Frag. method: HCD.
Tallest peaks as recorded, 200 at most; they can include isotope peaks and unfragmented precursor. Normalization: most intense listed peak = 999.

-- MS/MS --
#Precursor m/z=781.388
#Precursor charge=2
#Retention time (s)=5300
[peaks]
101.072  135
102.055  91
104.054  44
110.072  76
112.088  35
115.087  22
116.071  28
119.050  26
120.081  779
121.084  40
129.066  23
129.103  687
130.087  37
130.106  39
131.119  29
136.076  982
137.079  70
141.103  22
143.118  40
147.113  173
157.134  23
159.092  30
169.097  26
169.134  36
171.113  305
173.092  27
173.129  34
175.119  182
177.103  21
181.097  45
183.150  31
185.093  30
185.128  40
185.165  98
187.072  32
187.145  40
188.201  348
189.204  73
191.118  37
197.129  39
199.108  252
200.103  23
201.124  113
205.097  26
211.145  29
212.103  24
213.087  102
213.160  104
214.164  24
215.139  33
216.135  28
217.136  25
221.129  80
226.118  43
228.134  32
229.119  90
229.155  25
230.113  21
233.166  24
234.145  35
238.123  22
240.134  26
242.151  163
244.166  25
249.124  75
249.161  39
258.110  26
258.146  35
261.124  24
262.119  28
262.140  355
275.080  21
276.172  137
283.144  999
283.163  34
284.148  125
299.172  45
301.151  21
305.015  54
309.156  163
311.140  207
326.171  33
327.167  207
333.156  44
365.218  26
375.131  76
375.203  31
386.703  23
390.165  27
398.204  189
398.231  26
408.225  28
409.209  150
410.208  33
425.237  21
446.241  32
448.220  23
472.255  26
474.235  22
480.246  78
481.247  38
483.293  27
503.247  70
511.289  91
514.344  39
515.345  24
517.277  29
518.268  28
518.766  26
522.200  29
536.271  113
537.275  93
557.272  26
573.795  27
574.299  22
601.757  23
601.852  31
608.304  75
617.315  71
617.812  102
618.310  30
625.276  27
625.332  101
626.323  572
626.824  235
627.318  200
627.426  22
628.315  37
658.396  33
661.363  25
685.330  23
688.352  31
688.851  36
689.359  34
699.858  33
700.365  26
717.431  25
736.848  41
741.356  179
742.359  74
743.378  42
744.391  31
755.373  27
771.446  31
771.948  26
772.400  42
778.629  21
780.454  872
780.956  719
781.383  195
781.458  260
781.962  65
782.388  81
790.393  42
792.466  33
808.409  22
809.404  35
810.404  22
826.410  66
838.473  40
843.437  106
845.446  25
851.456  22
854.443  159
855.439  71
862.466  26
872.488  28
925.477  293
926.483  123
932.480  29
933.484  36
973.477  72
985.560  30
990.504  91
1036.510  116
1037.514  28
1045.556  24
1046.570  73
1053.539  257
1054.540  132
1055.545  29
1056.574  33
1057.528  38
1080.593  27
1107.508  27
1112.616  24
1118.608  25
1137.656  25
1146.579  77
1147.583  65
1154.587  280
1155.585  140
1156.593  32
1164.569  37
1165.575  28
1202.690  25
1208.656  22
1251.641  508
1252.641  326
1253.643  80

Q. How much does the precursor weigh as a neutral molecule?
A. (m/z − 1.00728) × 2 = 1560.761 Da.

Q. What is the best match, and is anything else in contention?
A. YFPTQALNFAFKD - very strong

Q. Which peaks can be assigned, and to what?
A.
immonium Q	101.072
immonium F	120.081
immonium F iso1	121.084
immonium Y	136.076
immonium Y iso1	137.079
int(AL-CO)	157.134
int(PT-CO)	171.113
int(PT-H2O)	181.097
int(AL)	185.128
int(PT)	199.108
int(QA)	200.103
int(TQ-H2O)	212.103
int(LN)	228.134
int(TQ)	230.113
int(NF)	262.119
y2	262.140
int(FK)	276.172
a2	283.144
a2 iso1	284.148
int(ALN)	299.172
int(TQA)	301.151
int(PTQ-H2O)	309.156
b2	311.140
int(PTQ)	327.167
int(NFA)	333.156
int(LNF)	375.203
int(PTQA)	398.204
y3	409.209
y3 iso1	410.208
int(ALNF)	446.241
int(FPTQ)	474.235
y4	480.246
y4 iso1	481.247
int(PTQAL)	511.289
y9-H2O(2+)	518.268
y9-H2O(2+) iso1	518.766
y11-H2O(2+)	617.315
y11-NH3(2+)	617.812
y11-NH3(2+) iso1	618.310
int(PTQALN)	625.332
y11(2+)	626.323
y11(2+) iso1	626.824
y5	627.318
y12(2+)	699.858
y12(2+) iso1	700.365
y6	741.356
y6 iso1	742.359
y7	854.443
y7 iso1	855.439
y8	925.477
y8 iso1	926.483
y9-NH3	1036.510
y9-NH3 iso1	1037.514
y9	1053.539
y9 iso1	1054.540
y9 iso2	1055.545
y10	1154.587
y10 iso1	1155.585
y10 iso2	1156.593
y11	1251.641
y11 iso1	1252.641
y11 iso2	1253.643